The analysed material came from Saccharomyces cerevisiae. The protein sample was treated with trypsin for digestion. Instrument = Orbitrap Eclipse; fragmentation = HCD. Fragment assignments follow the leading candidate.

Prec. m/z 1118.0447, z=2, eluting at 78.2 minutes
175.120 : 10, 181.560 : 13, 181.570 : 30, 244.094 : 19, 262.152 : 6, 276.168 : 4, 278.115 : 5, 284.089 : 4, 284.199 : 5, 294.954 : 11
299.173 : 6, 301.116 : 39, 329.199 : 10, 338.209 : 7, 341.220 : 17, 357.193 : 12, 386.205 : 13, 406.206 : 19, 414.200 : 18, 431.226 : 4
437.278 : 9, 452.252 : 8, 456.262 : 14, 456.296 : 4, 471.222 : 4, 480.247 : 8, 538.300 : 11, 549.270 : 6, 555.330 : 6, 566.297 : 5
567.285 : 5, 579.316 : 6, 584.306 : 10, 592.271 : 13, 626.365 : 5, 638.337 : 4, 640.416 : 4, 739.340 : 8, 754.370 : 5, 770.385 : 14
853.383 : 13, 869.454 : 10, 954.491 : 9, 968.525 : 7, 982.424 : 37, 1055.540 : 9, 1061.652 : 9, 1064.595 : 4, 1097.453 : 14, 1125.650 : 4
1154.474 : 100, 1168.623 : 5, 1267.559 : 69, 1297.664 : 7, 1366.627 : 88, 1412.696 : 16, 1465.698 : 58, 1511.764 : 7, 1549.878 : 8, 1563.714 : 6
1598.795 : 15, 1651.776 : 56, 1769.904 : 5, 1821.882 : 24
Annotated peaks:
| m/z | ion |
|---|---|
| 175.120 | y1+ |
| 244.094 | b2+ |
| 262.152 | y2+ |
| 284.089 | b3-NH3+ |
| 284.199 | int. IK(ac) |
| 299.173 | int. QGI |
| 301.116 | b3+ |
| 329.199 | int. K(ac)W-CO |
| 341.220 | int. GIK(ac) |
| 357.193 | int. K(ac)W |
| 386.205 | a4+ |
| 406.206 | y4+ |
| 414.200 | b4+ |
| 456.262 | int. K(ac)WV |
| 555.330 | int. K(ac)WVV |
| 566.297 | b5-H2O+ |
| 567.285 | b5-NH3+ |
| 584.306 | b5+ |
| 592.271 | y6+ |
| 739.340 | y7+ |
| 770.385 | b6+ |
| 853.383 | y8+ |
| 869.454 | b7+ |
| 968.525 | b8+ |
| 982.424 | y9+ |
| 1097.453 | y10+ |
| 1154.474 | y11+ |
| 1267.559 | y12+ |
| 1366.627 | y13+ |
| 1465.698 | y14+ |
| 1651.776 | y15+ |
| 1821.882 | y16+ |
Suggested sequence: DQGIK(ac)WVVIGDENFGEGSSR
Confidence: confident
Not ruled out: none
Calculated mass: 2234.0604 Da
Cleavages seen: 16 of 19
Organism: Saccharomyces cerevisiae